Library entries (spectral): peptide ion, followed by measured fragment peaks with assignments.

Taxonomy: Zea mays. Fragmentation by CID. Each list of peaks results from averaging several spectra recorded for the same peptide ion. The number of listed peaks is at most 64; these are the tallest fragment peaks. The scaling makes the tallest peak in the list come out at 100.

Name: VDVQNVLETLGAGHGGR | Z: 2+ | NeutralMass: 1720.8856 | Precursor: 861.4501
peak,Product m/z,Abund (%),label
1,1282.65,26,
2,1168.59,19,b11
3,1117.54,21,
4,1115.55,24,
5,1069.56,17,
6,1067.54,40,y11
7,1042.55,23,
8,1031.52,17,
9,1028.52,25,
10,994.47,22,
11,954.46,73,y10
12,933.46,19,
13,927.46,42,
14,898.44,17,
15,879.50,19,
16,875.42,21,
17,873.43,17,
18,865.00,19,
19,863.91,26,
20,863.35,25,
21,857.41,18,
22,854.90,25,
23,853.41,50,
24,852.43,87,precursor-18^2+
25,851.91,100,
26,847.39,42,
27,832.42,24,
28,831.94,22,
29,829.10,22,
30,825.42,39,y9
31,811.88,44,
32,807.88,30,
33,802.91,17,y16-18^2+
34,787.39,20,
35,782.38,17,
36,779.35,23,
37,754.86,22,
38,754.39,44,y15^2+
39,742.37,52,
40,732.83,21,
41,732.44,36,
42,732.34,31,
43,731.84,30,
44,725.83,28,
45,724.37,19,y8
46,706.36,20,
47,644.30,18,
48,638.30,32,b6-17
49,611.29,61,y7
50,588.25,18,
51,580.30,25,
52,571.30,19,
53,556.26,32,b5
54,551.27,18,
55,531.23,44,
56,531.22,43,
57,528.74,18,
58,513.27,21,
59,510.26,19,
60,452.20,17,
61,447.23,19,
62,442.22,22,b4
63,361.23,21,
64,312.14,20,
Reliability: 0.99

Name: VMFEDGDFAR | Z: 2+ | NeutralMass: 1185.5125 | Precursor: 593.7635
peak,Product m/z,Abund (%),label
1,1090.42,1,
2,1087.44,17,y9
3,976.53,7,
4,956.40,100,y8
5,939.38,4,y8-17
6,938.39,4,y8-18
7,921.36,1,
8,920.38,1,
9,914.38,1,
10,819.32,2,
11,813.47,4,
12,809.33,69,y7
13,796.45,3,
14,791.32,7,y7-18
15,685.41,7,
16,683.26,1,
17,680.29,60,y6
18,664.27,3,
19,663.26,3,y6-17
20,662.27,2,y6-18
21,586.35,7,
22,565.26,33,y5
23,548.24,1,y5-17
24,544.22,3,y9^2+
25,508.24,3,y4
26,478.70,4,y8^2+
27,469.70,2,y8-18^2+
28,435.14,1,int DGDF
29,408.15,3,int MFE
30,393.22,13,y3
31,392.14,3,int FED
32,378.18,4,b3
33,376.19,2,y3-17
34,345.21,6,
35,292.12,2,
36,279.11,3,int MF
37,277.11,5,int FE
38,251.12,4,int MF-28
39,249.12,5,int FE-28
40,231.11,7,b2
41,203.12,6,a2
Reliability: 0.99

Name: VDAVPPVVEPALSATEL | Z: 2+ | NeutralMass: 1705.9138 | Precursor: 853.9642
peak,Product m/z,Abund (%),label
1,1322.70,66,y13
2,1241.65,35,
3,1191.61,25,
4,1187.65,16,b12
5,1173.60,24,
6,1062.57,32,
7,1044.56,24,
8,1029.53,13,y10
9,961.52,26,
10,943.51,19,
11,930.47,50,y9
12,906.48,61,b9
13,890.49,24,
14,872.48,16,
15,803.45,52,
16,801.42,100,y8
17,777.44,65,b8
18,690.37,24,
19,678.37,48,b7
20,652.85,33,
21,652.32,17,
22,633.33,16,y6
23,587.30,35,
24,523.28,46,
25,522.78,35,
26,520.25,20,y5
27,482.25,17,b5
28,472.26,17,
29,468.24,25,
30,385.20,73,b4
31,362.19,22,y3
32,357.21,62,a4
33,286.13,96,b3
34,243.13,21,y2-18
35,215.10,22,b2
Reliability: 0.99